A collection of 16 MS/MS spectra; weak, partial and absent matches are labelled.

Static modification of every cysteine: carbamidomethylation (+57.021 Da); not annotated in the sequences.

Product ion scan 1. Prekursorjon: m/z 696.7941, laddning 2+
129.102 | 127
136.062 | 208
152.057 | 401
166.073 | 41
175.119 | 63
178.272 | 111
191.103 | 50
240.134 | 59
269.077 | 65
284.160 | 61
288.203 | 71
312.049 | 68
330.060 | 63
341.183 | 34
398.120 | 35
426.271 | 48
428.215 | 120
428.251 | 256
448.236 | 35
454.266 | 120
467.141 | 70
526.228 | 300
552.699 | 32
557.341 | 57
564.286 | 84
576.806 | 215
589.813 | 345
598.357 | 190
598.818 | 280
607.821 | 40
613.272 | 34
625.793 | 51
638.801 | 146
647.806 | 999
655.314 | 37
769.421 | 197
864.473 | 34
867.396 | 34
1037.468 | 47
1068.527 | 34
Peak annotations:
175.119 → y1
240.134 → b2-H2O
288.203 → y2
341.183 → b3-H2O
428.215 → b4-H3PO4
557.341 → y5-H3PO4
647.806 → prec-H3PO4(2+)
655.314 → y5
769.421 → y7-H3PO4
867.396 → y7
1037.468 → y9-H3PO4
Best match: KETS(+79.97)PDSIS(+79.97)IR 0.45 or KETS(+79.97)PDS(+79.97)ISIR 0.35 or KET(+79.97)SPDSIS(+79.97)IR 0.10 or KET(+79.97)SPDS(+79.97)ISIR 0.05
Localization is not certain.
Neutral mass: 1391.574 Da

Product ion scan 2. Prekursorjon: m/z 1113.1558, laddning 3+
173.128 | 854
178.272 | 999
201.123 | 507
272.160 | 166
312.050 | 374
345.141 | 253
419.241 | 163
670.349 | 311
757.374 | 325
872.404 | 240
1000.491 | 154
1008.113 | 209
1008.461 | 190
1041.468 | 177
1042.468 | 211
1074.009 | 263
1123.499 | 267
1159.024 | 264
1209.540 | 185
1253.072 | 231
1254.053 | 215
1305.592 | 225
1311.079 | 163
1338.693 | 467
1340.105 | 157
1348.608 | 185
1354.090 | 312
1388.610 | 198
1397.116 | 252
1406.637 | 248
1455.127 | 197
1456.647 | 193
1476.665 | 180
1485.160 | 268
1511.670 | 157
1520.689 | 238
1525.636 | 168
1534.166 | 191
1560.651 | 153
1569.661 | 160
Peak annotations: no ion series assigned
Best match: none found
Neutral mass: 3336.446 Da

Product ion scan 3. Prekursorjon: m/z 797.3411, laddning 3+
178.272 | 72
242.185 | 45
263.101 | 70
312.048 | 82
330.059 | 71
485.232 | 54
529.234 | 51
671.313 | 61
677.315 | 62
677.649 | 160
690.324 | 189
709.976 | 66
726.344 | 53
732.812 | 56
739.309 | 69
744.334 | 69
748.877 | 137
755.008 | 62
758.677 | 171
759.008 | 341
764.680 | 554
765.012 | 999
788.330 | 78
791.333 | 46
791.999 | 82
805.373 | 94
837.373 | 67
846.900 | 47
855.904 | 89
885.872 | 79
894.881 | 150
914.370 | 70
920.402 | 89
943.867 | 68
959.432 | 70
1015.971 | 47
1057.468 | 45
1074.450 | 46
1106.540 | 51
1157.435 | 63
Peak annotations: no ion series assigned
Best match: none found
Neutral mass: 2389.001 Da

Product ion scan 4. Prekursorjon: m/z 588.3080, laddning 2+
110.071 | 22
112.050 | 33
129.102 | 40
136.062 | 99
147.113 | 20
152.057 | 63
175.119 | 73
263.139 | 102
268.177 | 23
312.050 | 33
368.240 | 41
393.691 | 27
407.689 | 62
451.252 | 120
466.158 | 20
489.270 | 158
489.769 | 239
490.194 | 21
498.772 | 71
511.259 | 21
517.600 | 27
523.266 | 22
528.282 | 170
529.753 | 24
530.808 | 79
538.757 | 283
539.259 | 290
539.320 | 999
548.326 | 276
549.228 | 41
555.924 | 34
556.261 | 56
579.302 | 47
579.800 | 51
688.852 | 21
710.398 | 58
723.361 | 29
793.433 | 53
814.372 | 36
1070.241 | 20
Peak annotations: no ion series assigned
Best match: unknown
Neutral mass: 1174.601 Da

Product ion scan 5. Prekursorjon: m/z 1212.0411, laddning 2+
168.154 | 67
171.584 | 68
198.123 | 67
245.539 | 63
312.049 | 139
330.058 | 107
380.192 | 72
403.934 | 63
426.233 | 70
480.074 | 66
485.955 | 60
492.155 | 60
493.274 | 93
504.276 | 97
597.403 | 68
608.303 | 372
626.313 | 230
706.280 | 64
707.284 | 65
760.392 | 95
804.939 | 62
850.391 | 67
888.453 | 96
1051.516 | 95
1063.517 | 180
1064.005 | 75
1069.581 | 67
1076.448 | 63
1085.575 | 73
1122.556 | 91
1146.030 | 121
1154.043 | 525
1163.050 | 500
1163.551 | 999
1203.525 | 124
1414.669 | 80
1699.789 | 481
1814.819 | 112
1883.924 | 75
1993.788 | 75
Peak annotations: no ion series assigned
Best match: unassigned
Neutral mass: 2422.068 Da

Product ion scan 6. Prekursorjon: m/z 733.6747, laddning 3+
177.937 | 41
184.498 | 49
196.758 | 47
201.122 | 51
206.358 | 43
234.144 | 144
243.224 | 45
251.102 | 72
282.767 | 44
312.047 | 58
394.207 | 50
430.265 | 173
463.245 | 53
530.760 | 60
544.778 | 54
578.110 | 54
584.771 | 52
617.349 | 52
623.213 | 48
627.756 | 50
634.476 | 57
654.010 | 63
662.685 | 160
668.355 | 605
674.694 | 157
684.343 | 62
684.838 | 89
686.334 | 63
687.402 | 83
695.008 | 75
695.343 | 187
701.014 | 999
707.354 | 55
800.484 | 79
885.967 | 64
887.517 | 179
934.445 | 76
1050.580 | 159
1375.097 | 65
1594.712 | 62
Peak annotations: no ion series assigned
Best match: none found
Neutral mass: 2198.002 Da

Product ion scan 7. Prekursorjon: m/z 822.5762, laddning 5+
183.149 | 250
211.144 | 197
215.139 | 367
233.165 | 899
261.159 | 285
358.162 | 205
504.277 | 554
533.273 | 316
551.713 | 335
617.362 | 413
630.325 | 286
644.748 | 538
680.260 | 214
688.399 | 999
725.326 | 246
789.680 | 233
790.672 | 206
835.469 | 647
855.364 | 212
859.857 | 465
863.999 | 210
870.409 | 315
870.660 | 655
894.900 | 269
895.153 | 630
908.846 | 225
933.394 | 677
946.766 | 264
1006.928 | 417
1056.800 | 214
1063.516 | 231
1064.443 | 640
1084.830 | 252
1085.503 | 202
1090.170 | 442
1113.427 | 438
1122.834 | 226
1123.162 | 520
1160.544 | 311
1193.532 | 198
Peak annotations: no ion series assigned
Best match: unidentified
Neutral mass: 4107.845 Da

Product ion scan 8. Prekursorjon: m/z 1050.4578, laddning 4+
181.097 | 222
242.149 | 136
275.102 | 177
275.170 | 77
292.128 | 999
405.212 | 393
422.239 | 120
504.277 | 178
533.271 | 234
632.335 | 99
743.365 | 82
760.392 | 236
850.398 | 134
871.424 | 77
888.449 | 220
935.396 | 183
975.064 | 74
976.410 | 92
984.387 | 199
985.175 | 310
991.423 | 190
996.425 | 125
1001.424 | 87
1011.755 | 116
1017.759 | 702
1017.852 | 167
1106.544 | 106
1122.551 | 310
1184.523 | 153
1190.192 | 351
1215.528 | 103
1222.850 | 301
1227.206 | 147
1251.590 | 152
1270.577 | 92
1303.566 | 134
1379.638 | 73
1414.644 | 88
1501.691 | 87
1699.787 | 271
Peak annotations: no ion series assigned
Best match: no peptide assigned
Neutral mass: 4197.802 Da

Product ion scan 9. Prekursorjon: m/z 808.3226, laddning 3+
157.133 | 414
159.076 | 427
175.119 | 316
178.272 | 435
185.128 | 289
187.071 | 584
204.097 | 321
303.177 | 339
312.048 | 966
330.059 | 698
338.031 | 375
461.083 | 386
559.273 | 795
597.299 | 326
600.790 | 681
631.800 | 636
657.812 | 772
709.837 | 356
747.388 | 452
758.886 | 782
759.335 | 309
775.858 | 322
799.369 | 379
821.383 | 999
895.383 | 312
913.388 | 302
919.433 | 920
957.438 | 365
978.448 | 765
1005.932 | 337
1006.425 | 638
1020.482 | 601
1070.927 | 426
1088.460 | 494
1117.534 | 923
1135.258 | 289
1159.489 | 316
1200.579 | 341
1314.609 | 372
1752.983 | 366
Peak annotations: no ion series assigned
Best match: not identified
Neutral mass: 2421.946 Da

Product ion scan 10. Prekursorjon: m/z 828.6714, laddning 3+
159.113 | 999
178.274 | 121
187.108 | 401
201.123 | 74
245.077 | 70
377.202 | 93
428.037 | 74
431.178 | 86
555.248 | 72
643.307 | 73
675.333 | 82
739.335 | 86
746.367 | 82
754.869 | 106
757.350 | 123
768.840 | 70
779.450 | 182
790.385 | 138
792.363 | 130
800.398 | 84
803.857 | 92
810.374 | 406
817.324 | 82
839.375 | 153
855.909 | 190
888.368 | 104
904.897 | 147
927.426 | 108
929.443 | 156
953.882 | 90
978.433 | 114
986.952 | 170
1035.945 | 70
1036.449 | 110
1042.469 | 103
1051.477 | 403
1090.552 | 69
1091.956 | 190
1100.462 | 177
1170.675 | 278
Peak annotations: no ion series assigned
Best match: no peptide assigned
Neutral mass: 2482.992 Da

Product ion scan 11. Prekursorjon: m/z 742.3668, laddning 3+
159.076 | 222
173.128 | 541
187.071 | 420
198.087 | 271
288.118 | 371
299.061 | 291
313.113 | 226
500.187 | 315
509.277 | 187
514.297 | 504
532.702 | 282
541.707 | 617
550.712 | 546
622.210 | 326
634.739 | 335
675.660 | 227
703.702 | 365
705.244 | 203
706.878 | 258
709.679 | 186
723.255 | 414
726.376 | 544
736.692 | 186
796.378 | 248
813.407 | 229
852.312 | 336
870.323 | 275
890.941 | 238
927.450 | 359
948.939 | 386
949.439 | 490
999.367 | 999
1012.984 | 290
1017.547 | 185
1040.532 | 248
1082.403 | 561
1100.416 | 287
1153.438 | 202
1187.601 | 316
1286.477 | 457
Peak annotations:
173.128 → a2
514.297 → y4
675.660 → y17(3+)
706.878 → y12(2+)
726.376 → y6
736.692 → prec-NH3(3+)
796.378 → y7-NH3
813.407 → y7
927.450 → y8
948.939 → y16(2+)
949.439 → y16(2+) M+1
1012.984 → y17(2+)
1040.532 → y9
1187.601 → y10
Best match: SIKTESS(+79.97)PKFLNSPDLPER 0.65 or SIKTES(+79.97)SPKFLNSPDLPER 0.20 or SIKT(+79.97)ESSPKFLNSPDLPER 0.10
Localization is not certain.
Neutral mass: 2224.079 Da

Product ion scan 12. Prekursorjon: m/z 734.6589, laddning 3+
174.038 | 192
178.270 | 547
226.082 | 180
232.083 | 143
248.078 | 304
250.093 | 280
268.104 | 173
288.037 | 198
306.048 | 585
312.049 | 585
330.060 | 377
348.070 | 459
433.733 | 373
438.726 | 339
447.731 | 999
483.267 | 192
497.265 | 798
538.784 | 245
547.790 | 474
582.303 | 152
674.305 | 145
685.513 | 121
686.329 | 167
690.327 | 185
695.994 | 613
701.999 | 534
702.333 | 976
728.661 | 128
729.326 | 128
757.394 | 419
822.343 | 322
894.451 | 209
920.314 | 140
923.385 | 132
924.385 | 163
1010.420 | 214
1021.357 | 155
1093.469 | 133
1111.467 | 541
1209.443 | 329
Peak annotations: no ion series assigned
Best match: none found
Neutral mass: 2200.955 Da

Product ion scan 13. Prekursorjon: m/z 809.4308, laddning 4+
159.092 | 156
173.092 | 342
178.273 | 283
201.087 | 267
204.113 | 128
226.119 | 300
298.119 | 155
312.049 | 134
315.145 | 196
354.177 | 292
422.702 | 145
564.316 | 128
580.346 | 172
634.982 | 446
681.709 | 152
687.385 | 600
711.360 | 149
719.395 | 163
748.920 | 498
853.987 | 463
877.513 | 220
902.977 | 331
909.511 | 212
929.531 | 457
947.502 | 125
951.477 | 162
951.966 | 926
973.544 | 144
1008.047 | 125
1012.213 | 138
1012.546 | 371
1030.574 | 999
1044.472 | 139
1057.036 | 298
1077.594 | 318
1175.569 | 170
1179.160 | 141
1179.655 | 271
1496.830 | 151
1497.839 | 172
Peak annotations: no ion series assigned
Best match: unassigned
Neutral mass: 3233.694 Da

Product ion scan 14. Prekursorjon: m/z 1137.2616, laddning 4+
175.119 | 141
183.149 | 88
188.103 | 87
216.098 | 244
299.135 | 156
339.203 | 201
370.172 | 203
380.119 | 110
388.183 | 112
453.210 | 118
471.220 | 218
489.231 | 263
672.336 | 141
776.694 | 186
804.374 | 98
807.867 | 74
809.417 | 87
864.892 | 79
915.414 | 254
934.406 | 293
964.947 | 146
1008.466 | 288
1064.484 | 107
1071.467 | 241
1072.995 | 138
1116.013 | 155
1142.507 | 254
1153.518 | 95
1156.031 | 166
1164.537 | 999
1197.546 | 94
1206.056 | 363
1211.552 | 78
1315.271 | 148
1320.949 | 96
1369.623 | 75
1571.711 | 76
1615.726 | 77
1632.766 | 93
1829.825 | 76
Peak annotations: no ion series assigned
Best match: no reliable match
Neutral mass: 4545.017 Da

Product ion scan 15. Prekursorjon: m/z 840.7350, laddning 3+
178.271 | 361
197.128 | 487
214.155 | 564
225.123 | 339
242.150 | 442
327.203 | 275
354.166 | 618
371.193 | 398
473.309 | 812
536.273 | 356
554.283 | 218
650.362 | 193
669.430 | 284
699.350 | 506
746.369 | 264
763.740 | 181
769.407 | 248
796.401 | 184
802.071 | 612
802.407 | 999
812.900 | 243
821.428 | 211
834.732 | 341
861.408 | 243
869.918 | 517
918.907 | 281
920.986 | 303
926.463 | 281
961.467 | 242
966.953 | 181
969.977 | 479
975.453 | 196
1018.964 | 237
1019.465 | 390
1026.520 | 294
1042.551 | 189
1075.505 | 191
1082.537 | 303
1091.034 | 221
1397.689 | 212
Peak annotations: no ion series assigned
Best match: unidentified
Neutral mass: 2519.183 Da

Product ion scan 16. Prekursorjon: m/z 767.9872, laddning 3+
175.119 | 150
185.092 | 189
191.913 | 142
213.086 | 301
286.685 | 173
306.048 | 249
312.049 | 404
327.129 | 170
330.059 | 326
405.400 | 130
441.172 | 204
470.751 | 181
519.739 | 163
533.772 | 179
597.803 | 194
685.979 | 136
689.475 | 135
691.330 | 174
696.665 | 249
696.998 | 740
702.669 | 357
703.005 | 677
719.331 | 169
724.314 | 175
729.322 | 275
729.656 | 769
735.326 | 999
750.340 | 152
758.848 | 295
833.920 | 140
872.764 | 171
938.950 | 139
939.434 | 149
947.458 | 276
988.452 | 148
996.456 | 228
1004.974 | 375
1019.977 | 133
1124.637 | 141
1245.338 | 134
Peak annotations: no ion series assigned
Best match: not identified
Neutral mass: 2300.940 Da

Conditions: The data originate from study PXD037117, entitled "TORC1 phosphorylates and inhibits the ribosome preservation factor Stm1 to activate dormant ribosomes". Organisms in this study: Saccharomyces cerevisiae and Homo sapiens. Instrument used: Orbitrap Fusion Lumos.